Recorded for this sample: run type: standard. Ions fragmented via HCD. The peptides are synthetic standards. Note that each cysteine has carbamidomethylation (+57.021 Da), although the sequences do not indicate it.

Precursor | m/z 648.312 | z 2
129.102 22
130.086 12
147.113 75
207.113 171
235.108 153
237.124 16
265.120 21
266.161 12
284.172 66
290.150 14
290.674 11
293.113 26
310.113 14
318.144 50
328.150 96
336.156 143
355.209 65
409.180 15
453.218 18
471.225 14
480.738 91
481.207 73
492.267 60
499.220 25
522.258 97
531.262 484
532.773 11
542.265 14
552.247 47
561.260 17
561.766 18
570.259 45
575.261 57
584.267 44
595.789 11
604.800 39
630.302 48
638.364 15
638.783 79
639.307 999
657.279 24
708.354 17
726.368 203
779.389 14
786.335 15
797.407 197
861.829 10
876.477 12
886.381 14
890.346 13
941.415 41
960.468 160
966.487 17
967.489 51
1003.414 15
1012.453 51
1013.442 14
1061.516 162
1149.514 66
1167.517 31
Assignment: SFTYASFHAHK
Certainty: confident
Modifications: none
Monoisotopic mass: 1294.6095 Da
Share of listed intensity explained: 85%
Precursor neutral mass: 1294.609 Da
Peak labels:
129.102 22 y_1-H2O
130.086 12 y_1-NH3
147.113 75 y_1
207.113 171 a_2
235.108 153 b_2
237.124 16 internal-TY-CO
265.120 21 internal-TY
266.161 12 y_2-H2O
284.172 66 y_2
290.150 14 ?
290.674 11 ?
293.113 26 ?
310.113 14 ?
318.144 50 b_3-H2O
328.150 96 ?
336.156 143 b_3
355.209 65 y_3
409.180 15 ?
453.218 18 ?
471.225 14 a_4
480.738 91 y_8(2+)
481.207 73 b_4-H2O
492.267 60 y_4
499.220 25 b_4
522.258 97 y_9-H2O(2+)
531.262 484 y_9(2+)
532.773 11 ?
542.265 14 a_5
552.247 47 b_5-H2O
561.260 17 ?
561.766 18 ?
570.259 45 b_5
575.261 57 b_10(2+)
584.267 44 ?
595.789 11 y_10-H2O(2+)
604.800 39 y_10(2+)
630.302 48 ?
638.364 15 ?
638.783 79 ?
639.307 999 precursor-H2O(2+)
657.279 24 ?
708.354 17 y_6-H2O
726.368 203 y_6
779.389 14 y_7-H2O
786.335 15 ?
797.407 197 y_7
861.829 10 ?
876.477 12 ?
886.381 14 ?
890.346 13 ?
941.415 41 b_8
960.468 160 y_8
966.487 17 ?
967.489 51 ?
1003.414 15 ?
1012.453 51 b_9
1013.442 14 ?
1061.516 162 y_9
1149.514 66 b_10
1167.517 31 ?